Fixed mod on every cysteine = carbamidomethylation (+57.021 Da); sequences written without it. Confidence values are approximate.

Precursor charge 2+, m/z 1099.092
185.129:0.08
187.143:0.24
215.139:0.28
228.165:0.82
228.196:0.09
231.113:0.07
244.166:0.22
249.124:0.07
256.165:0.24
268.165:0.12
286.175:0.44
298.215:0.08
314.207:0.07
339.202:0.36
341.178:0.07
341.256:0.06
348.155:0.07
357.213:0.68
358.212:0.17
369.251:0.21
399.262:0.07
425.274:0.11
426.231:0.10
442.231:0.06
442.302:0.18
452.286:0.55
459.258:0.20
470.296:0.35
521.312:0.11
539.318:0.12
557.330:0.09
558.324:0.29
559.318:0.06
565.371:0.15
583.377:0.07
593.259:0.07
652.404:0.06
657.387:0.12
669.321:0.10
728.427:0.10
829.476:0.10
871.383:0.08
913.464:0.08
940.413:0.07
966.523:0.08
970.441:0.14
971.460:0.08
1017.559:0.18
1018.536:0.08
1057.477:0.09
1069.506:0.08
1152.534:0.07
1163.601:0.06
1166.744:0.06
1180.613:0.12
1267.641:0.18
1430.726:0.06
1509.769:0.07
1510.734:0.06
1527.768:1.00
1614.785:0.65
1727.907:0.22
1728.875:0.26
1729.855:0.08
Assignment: TIAALLSPYSYSTTAVVTNPK
Confidence in the match: 0.99
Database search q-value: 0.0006
Organism: Homo sapiens
Termini: one end was not made by the enzyme
Residues the ladder does not order: T1-I2, Y9-S10, P20-K21
Interpreted peaks:
mz,ion
244.166,y2
358.212,y3
459.258,y4
558.324,y5
657.387,y6
728.427,y7
829.476,y8
1430.726,y13
1527.768,y14
1614.785,y15
1727.907,y16
215.139,b2
286.175,b3
357.213,b4
470.296,b5
583.377,b6
1017.559,b10
1180.613,b11
1267.641,b12
341.178,y3-NH3
442.231,y4-NH3
1163.601,y11-NH3
1509.769,y14-H2O
1510.734,y14-NH3
268.165,b3-H2O
339.202,b4-H2O
452.286,b5-H2O
565.371,b6-H2O
652.404,b7-H2O
187.143,a2
442.302,a5
185.129,IA internal
256.165,IAA internal
314.207,LLS internal
348.155,SPY internal
369.251,IAAL internal

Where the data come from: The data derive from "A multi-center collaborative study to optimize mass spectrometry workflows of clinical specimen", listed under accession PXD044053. The material is from Homo sapiens. Digested with trypsin. Ions fragmented via HCD.